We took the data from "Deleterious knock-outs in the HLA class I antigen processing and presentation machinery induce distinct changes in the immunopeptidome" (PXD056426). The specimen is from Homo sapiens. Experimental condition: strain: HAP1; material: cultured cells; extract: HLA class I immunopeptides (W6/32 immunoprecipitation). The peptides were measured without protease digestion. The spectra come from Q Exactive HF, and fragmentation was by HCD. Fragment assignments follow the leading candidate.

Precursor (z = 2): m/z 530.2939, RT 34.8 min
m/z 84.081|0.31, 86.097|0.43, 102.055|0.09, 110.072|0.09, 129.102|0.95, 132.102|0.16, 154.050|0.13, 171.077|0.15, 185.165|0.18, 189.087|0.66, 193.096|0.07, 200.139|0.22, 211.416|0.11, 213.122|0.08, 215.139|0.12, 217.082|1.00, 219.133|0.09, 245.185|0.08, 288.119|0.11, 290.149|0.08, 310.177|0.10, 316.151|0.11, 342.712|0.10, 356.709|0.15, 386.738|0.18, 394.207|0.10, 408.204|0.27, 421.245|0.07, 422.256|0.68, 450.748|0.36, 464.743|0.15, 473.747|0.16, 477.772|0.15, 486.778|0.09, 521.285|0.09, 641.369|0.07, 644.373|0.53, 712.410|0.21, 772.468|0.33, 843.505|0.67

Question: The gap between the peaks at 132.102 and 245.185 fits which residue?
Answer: Here the gap is 113.083, a match for leucine or isoleucine (L/I) with its residue mass of 113.084.

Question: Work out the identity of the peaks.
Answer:
- 84.081: immonium K-NH3
- 86.097: immonium L/I
- 102.055: immonium E
- 132.102: y1
- 189.087: a2
- 200.139: internal-AK
- 217.082: b2
- 245.185: y2
- 288.119: b3
- 386.738: y6^2+
- 408.204: b7^2+
- 422.256: y7^2+
- 464.743: b8^2+
- 477.772: y8-H2O^2+
- 486.778: y8^2+
- 521.285: prec-H2O^2+
- 644.373: y5
- 772.468: y6
- 843.505: y7

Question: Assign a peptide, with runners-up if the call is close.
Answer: SEAKNRELL, probability 0.99

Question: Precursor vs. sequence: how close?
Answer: Computed m/z 530.2933, giving +1.2 ppm error.

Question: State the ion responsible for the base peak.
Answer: The ion at m/z 217.082 is b2, corresponding to the first 2 residues (SE), charge 1+.

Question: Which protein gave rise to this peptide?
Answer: Serine/threonine-protein kinase MRCK beta (CDC42BPB, Q9Y5S2), residues 914 to 922.